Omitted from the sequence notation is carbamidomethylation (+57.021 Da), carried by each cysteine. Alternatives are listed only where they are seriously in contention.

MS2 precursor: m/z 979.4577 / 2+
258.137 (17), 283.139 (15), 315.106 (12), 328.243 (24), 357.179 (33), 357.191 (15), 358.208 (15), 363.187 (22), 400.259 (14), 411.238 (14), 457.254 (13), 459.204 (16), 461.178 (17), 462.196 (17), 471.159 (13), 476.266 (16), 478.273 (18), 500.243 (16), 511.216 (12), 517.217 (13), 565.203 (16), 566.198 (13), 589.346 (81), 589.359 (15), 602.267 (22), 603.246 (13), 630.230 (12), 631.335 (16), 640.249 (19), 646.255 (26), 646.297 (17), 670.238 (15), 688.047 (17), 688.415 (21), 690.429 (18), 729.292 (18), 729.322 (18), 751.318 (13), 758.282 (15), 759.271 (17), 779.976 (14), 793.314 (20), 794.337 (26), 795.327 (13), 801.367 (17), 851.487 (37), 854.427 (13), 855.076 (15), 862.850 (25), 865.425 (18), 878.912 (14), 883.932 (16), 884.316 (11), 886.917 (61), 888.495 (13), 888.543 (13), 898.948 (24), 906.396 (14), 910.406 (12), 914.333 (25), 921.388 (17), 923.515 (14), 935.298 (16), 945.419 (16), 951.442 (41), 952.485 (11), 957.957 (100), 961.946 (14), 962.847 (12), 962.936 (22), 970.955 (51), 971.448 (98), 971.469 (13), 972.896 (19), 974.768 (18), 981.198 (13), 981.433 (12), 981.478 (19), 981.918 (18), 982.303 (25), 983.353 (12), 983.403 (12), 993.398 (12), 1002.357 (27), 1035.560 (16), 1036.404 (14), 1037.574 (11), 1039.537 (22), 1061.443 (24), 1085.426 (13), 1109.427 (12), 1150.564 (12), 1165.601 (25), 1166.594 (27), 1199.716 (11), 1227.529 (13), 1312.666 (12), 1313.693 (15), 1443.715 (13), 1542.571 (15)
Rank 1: GQK(+43.01)CEFQDAYVLLSEK - 80%; (+43.01)-GQKCEFQDAYVLLSEK - 10%
Positional isomers that this scan does not fully resolve.
Observed mass: 1956.901 Da
Ion assignments under the best match:
258.137 y2-H2O
357.191 b3
363.187 y3
476.266 y4
517.217 b4
589.359 y5
646.255 b5
688.415 y6
793.314 b6
801.367 y13^2+
851.487 y7
886.917 y14^2+
906.396 b15^2+
921.388 b7
970.955 precursor-NH3^2+
1036.404 b8
1165.601 y10
1312.666 y11

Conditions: Recorded for this sample: organism: Macaca fascicularis; material: sperm. The protease here was trypsin. Spectra were acquired on timsTOF Pro.